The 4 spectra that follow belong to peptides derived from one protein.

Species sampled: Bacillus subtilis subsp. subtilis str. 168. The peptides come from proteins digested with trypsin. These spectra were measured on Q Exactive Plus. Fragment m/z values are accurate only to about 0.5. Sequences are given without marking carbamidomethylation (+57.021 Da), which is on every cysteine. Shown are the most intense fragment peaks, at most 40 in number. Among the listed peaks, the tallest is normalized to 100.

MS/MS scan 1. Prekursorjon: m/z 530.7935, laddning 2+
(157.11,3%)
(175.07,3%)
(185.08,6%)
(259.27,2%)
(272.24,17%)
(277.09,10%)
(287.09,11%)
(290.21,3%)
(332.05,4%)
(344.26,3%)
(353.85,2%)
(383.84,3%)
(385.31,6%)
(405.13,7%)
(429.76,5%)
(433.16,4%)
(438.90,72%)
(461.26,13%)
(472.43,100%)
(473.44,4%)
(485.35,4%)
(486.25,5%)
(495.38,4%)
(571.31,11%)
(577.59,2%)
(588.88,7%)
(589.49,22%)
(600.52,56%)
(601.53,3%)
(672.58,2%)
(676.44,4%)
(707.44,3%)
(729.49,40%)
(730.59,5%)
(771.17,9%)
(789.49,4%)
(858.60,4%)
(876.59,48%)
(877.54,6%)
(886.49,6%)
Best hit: ALFEQPTVR (prob. 99%)
Fragment matches:
  175.07 y1
  185.08 b2
  438.90 y7++
  461.26 b4
  472.43 y4
  473.44 y4 isotope
  495.38 y8++
  571.31 b5-H2O
  589.49 b5
  600.52 y5
  601.53 y5 isotope
  729.49 y6
  730.59 y6 isotope
  876.59 y7
  877.54 y7 isotope
  886.49 b8

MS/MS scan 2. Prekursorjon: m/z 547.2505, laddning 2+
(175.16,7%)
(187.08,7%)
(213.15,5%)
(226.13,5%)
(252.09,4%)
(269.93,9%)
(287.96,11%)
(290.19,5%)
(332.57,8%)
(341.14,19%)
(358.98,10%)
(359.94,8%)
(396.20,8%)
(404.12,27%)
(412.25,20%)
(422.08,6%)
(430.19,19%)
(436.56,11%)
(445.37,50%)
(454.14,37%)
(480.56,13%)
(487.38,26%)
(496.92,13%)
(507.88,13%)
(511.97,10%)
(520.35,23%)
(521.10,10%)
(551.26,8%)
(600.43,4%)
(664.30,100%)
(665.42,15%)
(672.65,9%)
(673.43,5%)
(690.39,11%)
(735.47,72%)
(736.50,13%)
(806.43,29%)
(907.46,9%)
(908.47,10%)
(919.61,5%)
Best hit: GETAAIM[+15.9949]NDR (prob. 99%)
Fragment matches:
  175.16 y1
  187.08 b2
  269.93 b3-H2O
  287.96 b3
  290.19 y2
  332.57 y5++
  341.14 b4-H2O
  358.98 b4
  404.12 y3
  412.25 b5-H2O
  430.19 b5
  445.37 y8-H2O++
  454.14 y8++
  551.26 y4
  664.30 y5
  665.42 y5 isotope
  690.39 b7
  735.47 y6
  736.50 y6 isotope
  806.43 y7
  907.46 y8
  919.61 b9

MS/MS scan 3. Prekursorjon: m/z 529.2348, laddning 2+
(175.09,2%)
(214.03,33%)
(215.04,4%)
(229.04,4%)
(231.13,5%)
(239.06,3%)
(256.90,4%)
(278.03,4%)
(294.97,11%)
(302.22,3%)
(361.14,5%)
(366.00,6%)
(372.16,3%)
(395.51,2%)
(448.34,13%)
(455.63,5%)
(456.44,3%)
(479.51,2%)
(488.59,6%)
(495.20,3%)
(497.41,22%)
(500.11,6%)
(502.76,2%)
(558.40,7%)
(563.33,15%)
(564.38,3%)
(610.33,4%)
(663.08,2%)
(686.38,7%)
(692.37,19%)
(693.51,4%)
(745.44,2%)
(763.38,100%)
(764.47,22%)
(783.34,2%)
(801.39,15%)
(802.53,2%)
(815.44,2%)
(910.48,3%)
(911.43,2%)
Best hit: FM[+15.9949]AEDSSVR (prob. 99%)
Fragment matches:
  175.09 y1
  294.97 b2
  361.14 y3
  366.00 b3
  448.34 y4
  495.20 b4
  563.33 y5
  564.38 y5 isotope
  610.33 b5
  692.37 y6
  693.51 y6 isotope
  745.44 y7-H2O
  763.38 y7
  764.47 y7 isotope
  910.48 y8

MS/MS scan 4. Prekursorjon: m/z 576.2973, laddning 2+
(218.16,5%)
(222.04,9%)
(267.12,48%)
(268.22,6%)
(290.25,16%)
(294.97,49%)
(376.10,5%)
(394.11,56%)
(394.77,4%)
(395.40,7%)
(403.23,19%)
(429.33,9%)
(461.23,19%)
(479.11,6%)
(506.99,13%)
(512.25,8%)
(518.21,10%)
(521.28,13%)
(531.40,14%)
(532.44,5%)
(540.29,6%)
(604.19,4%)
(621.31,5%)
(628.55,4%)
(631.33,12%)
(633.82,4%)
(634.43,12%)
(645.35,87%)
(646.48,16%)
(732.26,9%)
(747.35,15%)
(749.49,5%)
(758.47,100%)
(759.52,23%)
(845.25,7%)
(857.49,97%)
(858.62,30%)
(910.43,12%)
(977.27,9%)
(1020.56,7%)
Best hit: MYVLNQLDR (prob. 99%)
Fragment matches:
  267.12 a2
  290.25 y2
  294.97 b2
  376.10 b3-H2O
  394.11 b3
  403.23 y3
  429.33 y7++
  531.40 y4
  532.44 y4 isotope
  604.19 b5-NH3
  621.31 b5
  645.35 y5
  646.48 y5 isotope
  732.26 b6-NH3
  749.49 b6
  758.47 y6
  759.52 y6 isotope
  845.25 b7-NH3
  857.49 y7
  858.62 y7 isotope
  977.27 b8
  1020.56 y8

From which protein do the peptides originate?
Surfactin synthase subunit 2 (srfAB, Q04747).